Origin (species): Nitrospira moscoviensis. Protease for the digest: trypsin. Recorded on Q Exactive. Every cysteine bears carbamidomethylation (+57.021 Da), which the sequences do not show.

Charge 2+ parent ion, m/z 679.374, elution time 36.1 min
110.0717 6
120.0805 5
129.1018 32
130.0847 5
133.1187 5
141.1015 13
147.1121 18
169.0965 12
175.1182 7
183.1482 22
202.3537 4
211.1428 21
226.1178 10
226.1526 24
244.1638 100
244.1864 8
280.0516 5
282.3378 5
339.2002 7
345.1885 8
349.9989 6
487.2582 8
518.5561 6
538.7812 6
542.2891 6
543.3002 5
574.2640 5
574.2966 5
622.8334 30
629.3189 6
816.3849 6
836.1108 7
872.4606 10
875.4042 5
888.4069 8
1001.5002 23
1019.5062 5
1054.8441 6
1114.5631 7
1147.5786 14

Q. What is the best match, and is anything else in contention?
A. {"LPAGFSNKGEIPK": 0.99}

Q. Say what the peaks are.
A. {"147.1121": "y1 +K", "244.1638": "y2 +P", "538.7812": "y10^2+", "622.8334": "y12^2+ +PA", "211.1428": "b2 +LP", "339.2002": "b4 +AG", "872.4606": "b9", "1001.5002": "b10 +E", "129.1018": "y1-H2O", "130.0847": "y1-NH3", "226.1526": "y2-H2O", "183.1482": "a2", "141.1015": "int. PA-CO", "169.0965": "int. PA", "226.1178": "int. PAG", "120.0805": "imm(F)"}

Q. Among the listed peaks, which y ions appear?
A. y1, y2, y10 and y12.

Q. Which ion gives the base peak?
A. The ion observed at m/z 244.1638 is y2. It represents the last 2 residues (PK), charge 1+.

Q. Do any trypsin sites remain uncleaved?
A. The count is 1, after K8.